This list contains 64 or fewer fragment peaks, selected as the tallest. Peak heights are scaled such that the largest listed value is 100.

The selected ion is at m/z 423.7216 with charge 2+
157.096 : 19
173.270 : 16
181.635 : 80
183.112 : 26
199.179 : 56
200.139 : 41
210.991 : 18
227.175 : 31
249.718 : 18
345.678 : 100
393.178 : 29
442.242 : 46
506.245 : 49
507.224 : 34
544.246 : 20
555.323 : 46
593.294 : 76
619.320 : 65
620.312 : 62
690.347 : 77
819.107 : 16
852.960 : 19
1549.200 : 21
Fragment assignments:
393.18,y3
593.29,y5
690.35,y6
345.68,y6 2+
157.10,b2
Best candidate: GVPSLMDK
Probability: 90%
Error: -3.6 ppm | Explained intensity: 31% | Cleavages seen: 3 of 7 | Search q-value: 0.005 | Observed mass: 845.429 Da

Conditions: Derived from Saccharomyces cerevisiae. Peptides were produced with trypsin as the protease. Run on Orbitrap Eclipse, fragmented with HCD.